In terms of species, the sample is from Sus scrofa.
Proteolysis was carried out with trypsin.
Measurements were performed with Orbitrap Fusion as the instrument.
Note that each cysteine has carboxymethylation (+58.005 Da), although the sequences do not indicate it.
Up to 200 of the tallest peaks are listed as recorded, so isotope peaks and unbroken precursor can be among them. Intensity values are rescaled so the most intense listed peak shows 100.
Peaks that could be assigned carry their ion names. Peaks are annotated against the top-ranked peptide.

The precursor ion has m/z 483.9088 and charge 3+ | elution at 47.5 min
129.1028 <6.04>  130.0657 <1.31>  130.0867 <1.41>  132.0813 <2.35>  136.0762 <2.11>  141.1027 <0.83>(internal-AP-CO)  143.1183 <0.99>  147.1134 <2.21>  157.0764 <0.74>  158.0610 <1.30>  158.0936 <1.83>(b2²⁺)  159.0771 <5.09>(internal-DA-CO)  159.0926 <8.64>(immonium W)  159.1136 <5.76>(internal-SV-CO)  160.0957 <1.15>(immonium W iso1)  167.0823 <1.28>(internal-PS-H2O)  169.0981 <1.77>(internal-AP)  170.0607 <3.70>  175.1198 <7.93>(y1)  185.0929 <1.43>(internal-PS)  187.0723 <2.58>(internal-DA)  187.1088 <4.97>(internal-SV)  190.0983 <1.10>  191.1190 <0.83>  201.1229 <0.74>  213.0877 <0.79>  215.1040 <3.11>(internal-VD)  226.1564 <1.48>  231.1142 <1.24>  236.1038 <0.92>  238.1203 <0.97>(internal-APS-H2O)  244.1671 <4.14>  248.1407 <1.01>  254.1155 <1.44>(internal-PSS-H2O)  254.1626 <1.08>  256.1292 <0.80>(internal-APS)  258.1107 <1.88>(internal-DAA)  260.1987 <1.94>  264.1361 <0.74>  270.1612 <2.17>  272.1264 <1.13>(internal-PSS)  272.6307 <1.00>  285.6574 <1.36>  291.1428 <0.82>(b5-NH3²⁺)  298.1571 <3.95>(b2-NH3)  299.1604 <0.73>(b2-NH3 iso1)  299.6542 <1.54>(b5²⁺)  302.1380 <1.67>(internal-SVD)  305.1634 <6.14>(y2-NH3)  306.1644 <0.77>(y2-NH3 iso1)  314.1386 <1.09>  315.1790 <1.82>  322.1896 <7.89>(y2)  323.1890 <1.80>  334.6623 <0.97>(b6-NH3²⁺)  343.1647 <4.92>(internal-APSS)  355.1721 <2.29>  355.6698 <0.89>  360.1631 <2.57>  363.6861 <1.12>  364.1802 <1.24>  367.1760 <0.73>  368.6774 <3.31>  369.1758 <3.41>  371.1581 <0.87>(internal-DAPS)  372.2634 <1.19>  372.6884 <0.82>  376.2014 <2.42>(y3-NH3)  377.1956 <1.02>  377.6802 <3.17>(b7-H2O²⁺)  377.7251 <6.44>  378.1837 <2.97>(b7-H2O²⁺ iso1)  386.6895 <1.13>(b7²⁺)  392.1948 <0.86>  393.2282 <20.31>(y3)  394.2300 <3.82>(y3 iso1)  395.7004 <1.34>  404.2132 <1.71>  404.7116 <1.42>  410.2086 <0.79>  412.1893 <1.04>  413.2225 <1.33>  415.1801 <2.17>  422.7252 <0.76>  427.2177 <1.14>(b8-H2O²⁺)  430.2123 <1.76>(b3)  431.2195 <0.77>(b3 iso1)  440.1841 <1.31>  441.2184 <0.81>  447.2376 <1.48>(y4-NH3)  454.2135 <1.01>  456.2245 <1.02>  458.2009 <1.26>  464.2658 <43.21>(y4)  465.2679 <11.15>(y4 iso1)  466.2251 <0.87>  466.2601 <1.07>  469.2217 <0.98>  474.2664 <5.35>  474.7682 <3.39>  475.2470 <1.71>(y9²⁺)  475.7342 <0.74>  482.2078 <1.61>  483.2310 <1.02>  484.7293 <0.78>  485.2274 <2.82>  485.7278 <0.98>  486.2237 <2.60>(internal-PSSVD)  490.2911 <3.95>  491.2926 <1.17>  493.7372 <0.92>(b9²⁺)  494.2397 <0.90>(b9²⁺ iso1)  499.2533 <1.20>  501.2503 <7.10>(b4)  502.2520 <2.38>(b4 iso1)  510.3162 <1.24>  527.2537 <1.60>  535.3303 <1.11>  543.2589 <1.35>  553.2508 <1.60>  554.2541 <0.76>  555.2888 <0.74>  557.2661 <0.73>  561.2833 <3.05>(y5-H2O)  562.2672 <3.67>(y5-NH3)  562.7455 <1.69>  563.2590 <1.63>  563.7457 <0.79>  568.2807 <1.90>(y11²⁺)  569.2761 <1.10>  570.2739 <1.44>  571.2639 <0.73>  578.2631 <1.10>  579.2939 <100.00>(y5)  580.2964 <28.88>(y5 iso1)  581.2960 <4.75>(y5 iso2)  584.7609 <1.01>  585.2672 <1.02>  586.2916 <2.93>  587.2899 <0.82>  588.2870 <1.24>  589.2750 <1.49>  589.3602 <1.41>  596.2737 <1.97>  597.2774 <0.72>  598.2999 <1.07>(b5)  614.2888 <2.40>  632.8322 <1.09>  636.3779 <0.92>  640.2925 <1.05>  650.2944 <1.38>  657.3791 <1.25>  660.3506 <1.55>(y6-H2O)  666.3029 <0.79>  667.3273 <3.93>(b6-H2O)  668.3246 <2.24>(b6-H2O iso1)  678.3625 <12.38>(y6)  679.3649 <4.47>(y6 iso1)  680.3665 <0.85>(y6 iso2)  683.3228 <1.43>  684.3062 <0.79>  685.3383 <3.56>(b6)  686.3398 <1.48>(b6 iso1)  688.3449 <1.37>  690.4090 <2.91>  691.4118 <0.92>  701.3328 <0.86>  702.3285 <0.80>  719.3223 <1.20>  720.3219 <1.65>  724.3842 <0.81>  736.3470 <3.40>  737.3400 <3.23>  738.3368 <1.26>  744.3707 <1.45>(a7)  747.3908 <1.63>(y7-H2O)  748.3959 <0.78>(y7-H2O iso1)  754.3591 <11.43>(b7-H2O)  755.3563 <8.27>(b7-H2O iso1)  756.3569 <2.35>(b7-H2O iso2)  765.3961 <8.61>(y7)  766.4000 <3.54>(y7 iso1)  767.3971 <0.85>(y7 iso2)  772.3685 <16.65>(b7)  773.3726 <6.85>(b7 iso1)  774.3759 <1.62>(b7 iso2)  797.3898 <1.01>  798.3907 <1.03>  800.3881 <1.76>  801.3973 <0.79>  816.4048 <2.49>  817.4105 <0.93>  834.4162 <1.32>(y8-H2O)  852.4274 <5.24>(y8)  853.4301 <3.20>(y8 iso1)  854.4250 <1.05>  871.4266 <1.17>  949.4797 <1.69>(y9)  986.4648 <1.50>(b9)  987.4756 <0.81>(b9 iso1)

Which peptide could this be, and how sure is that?
WKDAPSSVDAAFR, probability 0.98

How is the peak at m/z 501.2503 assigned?
Assignment for m/z 501.2503: b4, i.e. the first 4 residues (WKDA), charge 1+.

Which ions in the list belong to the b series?
b2, b3, b4, b5, b6, b7 and b9.

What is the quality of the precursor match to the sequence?
Theoretical m/z 483.9089; mass error -0.2 ppm.